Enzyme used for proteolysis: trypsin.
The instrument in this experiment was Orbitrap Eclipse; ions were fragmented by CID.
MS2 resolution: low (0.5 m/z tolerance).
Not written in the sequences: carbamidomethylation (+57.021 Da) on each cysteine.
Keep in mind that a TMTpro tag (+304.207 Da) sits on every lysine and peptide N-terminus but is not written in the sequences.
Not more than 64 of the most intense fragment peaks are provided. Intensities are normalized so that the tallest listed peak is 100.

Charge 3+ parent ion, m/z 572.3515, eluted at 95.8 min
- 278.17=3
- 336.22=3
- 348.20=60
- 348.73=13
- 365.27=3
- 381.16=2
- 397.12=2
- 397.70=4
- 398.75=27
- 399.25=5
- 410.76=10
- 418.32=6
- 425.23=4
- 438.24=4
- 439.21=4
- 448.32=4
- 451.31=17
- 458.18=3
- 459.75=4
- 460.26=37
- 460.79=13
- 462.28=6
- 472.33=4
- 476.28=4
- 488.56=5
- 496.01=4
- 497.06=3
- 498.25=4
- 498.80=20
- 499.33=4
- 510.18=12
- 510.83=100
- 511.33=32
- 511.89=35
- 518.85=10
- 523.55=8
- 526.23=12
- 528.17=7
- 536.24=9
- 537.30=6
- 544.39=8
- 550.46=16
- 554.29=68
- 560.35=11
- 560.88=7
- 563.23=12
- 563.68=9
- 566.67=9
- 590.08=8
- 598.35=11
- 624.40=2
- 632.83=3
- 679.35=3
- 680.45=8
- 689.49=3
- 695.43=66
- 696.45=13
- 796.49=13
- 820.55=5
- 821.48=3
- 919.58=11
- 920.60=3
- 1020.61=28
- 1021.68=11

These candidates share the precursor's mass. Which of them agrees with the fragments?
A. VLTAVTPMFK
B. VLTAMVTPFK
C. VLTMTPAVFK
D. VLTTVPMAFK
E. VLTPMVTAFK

B, that is, VLTAMVTPFK.

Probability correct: 99%
Identified fragments:
m/z 348.20: y3++
m/z 398.75: y4++
m/z 410.76: b5++
m/z 448.32: y5++
m/z 451.31: y1
m/z 460.26: b6++
m/z 510.83: b7++
m/z 550.46: b8-H2O++
m/z 566.67: parent-H2O+++
m/z 598.35: y2
m/z 632.83: b9++
m/z 689.49: b4
m/z 695.43: y3
m/z 696.45: y3 M+1
m/z 796.49: y4
m/z 820.55: b5
m/z 821.48: b5 M+1
m/z 919.58: b6
m/z 920.60: b6 M+1
m/z 1020.61: b7
m/z 1021.68: b7 M+1